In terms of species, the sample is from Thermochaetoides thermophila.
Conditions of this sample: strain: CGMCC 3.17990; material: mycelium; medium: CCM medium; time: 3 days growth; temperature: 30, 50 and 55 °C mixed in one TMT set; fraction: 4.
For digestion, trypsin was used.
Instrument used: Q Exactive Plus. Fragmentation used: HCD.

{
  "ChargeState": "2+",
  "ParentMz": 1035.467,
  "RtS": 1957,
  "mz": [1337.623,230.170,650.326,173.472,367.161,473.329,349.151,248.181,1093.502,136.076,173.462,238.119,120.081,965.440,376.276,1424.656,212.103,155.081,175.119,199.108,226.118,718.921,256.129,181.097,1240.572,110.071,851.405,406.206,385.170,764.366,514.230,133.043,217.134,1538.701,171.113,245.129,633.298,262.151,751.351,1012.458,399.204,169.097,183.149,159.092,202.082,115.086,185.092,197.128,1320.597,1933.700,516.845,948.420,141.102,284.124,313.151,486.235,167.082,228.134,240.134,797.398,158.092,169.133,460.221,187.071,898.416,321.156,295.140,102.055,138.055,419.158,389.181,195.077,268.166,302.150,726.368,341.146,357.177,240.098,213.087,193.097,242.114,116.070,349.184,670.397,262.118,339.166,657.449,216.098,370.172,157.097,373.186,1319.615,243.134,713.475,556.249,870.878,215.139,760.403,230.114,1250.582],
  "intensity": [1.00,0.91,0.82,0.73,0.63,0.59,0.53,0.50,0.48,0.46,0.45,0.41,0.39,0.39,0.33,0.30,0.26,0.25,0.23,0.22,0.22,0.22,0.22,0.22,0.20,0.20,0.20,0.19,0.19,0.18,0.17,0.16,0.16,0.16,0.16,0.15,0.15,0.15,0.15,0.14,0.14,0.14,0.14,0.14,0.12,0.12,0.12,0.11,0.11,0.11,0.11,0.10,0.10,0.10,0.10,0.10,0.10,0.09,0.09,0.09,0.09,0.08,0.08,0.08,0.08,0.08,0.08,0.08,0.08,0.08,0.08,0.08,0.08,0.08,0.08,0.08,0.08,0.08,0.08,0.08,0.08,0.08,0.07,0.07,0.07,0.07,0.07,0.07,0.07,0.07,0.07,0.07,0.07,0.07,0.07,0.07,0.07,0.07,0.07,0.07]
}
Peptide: [Acetyl]-SGPTFNSPFGANSNPFGSSR (very high)
Modifications: acetylation on the N-terminus
Formula: C90H128N26O31
Theoretical neutral mass: 2068.9239 Da
Matched intensity: 41%
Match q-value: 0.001
From protein: cAMP-dependent protein kinase regulatory subunit (CTHT_0052350, G0SDM9)
Order taken from the database: S1-G2, G10-A11, P15-F16
Peak annotations: 1337.623 y13; 650.326 y6; 367.161 b4-H2O; 349.151 internal FNS; 1093.502 y11; 120.081 immonium F; 965.440 y9; 1424.656 y14; 175.119 y1; 256.129 a3; 1240.572 y12; 851.405 y8; 406.206 y4; 385.170 b4; 764.366 y7; 514.230 b5-H2O; 1538.701 y15; 633.298 y6-NH3; 262.151 y2; 1320.597 y13-NH3; 948.420 y9-NH3; 284.124 b3; 158.092 y1-NH3; 460.221 internal PTFN; 187.071 b2; 102.055 a1; 389.181 y4-NH3; 302.150 internal PFG; 357.177 a4; 349.184 y3; 373.186 internal PFGA; 1319.615 y13-H2O